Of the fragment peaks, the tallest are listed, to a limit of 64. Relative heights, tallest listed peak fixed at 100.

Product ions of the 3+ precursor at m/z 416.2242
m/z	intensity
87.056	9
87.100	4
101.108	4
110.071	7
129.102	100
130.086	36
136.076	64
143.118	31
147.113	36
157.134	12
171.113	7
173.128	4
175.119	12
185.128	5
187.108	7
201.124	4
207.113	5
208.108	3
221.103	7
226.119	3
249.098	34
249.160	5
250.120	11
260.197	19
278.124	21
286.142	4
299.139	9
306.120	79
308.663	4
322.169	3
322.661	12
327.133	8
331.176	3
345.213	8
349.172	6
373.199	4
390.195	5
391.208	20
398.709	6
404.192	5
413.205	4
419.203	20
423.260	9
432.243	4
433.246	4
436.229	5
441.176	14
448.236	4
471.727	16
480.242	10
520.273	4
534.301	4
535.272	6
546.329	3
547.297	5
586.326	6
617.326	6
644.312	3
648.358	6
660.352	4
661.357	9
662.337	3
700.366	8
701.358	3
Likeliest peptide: HE[-18.0106]GLKNYYLK
Match confidence: fairly confident, 90%
Modifications: dehydration on E2
Molecular formula: C59H87N15O15
Intensity explained: 74%
Bonds covered: 8 of 9
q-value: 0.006
Peaks accounted for:
87.056	9	immonium N
87.100	4	unknown
101.108	4	immonium K
110.071	7	immonium H
129.102	100	y(1)-H2O
130.086	36	y(1)-NH3
136.076	64	immonium Y
143.118	31	GL-CO internal
147.113	36	y(1)
157.134	12	unknown
171.113	7	GL internal
173.128	4	unknown
175.119	12	unknown
185.128	5	unknown
187.108	7	unknown
201.124	4	unknown
207.113	5	unknown
208.108	3	unknown
221.103	7	a(2)
226.119	3	unknown
249.098	34	b(2)
249.160	5	unknown
250.120	11	unknown
260.197	19	y(2)
278.124	21	a(3)
286.142	4	unknown
299.139	9	YY-CO internal
306.120	79	b(3)
308.663	4	unknown
322.169	3	b(6)-H2O 2+
322.661	12	b(6)-NH3 2+
327.133	8	YY internal
331.176	3	b(6) 2+
345.213	8	unknown
349.172	6	unknown
373.199	4	unknown
390.195	5	unknown
391.208	20	a(4)
398.709	6	unknown
404.192	5	b(7)-NH3 2+
413.205	4	unknown
419.203	20	b(4)
423.260	9	y(3)
432.243	4	unknown
433.246	4	unknown
436.229	5	unknown
441.176	14	NYY internal
448.236	4	unknown
471.727	16	unknown
480.242	10	unknown
520.273	4	unknown
534.301	4	unknown
535.272	6	unknown
546.329	3	unknown
547.297	5	b(5)
586.326	6	y(4)
617.326	6	unknown
644.312	3	b(6)-NH3
648.358	6	unknown
660.352	4	unknown
661.357	9	unknown
662.337	3	unknown
700.366	8	y(5)
701.358	3	unknown

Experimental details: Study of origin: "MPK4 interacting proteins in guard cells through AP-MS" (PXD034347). Material from Arabidopsis thaliana was analysed. Conditions of this sample: treatment: bait: anti-FLAG immunoprecipitation; extract: anti-FLAG immunoprecipitate. The peptides result from digestion with trypsin. MS instrument: Q Exactive | fragmentation: HCD.